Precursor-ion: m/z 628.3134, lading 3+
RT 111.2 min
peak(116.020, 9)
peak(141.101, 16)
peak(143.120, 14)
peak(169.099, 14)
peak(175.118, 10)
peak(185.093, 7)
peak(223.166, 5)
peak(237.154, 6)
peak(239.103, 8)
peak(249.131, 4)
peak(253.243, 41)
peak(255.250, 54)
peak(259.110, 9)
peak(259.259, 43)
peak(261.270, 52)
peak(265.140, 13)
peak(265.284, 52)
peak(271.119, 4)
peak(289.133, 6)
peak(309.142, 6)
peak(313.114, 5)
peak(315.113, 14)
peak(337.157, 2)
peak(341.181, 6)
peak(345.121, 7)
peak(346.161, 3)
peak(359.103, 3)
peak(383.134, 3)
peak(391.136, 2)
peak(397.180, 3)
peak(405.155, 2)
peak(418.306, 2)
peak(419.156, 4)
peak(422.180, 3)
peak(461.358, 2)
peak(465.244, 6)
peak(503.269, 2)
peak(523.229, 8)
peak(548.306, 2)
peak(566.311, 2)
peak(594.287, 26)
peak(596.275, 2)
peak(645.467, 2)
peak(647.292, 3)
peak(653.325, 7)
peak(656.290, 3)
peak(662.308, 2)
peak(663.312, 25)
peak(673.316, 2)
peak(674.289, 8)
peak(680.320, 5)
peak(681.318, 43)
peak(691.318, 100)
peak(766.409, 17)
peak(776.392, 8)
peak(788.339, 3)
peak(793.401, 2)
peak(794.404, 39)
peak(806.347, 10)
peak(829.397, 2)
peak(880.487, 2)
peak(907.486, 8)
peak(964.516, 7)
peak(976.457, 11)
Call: [+304.2071]-C[+57.0215]ESLLGLDPATC[+57.0215]SR
Chance of being right: 99%
Formula: C71[13C]7H132N20[15N]2O27S2
Error: -3.5 ppm
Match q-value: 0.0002
Protein: Protein FAM91A1 isoform X7 (LOC103158860, A0A9J7GJ86)
Organism: Cricetulus griseus
Precursor neutral mass: 1881.918 Da
Order not fixed by the main ion series: P9-A10, C12-S13
Peaks accounted for: 175.118 [y1]; 337.157 [y6-H2O++]; 346.161 [y6++]; 405.155 [y3-NH3]; 422.180 [y3]; 465.244 [b1]; 523.229 [y4]; 594.287 [b2]; 653.325 [a3]; 663.312 [b3-H2O]; 673.316 [y6-H2O]; 674.289 [y6-NH3]; 681.318 [b3]; 691.318 [y6]; 766.409 [a4]; 776.392 [b4-H2O]; 788.339 [y7-H2O]; 794.404 [b4]; 806.347 [y7]; 907.486 [b5]; 964.516 [b6]; 976.457 [y9]

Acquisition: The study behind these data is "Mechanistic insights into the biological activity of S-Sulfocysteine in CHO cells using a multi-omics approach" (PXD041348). The sample analysed here came from Cricetulus griseus. Proteins were cut into peptides with trypsin. MS/MS acquired on timsTOF Pro.